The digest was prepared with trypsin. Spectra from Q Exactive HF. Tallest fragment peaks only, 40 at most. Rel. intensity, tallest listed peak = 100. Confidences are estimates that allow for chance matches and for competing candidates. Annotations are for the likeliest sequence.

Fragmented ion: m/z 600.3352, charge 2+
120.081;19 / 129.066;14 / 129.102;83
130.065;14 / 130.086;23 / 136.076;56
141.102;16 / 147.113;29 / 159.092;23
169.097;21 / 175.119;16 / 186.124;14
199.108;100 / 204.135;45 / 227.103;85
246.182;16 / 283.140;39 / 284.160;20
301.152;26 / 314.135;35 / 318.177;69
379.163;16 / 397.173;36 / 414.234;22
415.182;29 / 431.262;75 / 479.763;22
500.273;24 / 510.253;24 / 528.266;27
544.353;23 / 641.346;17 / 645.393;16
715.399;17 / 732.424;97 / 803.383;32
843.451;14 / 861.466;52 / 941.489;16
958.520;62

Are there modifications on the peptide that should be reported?
No, none to report.

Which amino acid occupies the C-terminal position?
Lysine [K].

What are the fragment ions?
147.11: y1; 204.14: y2; 318.18: y3; 431.26: y4; 645.39: y6; 732.42: y7; 861.47: y8; 958.52: y9; 479.76: y9++; 129.07: b2; 129.10: y1-H2O; 130.09: y1-NH3; 186.12: y2-H2O; 301.15: y3-NH3; 414.23: y4-NH3; 715.40: y7-NH3; 843.45: y8-H2O; 941.49: y9-NH3; 199.11: internal PE-CO; 227.10: internal PE; 314.14: internal PES; 415.18: internal PEST; 528.27: internal PESTI

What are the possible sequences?
1) GAIPESTILNGK, 0.99

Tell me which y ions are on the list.
y1, y2, y3, y4, y6, y7, y8 and y9.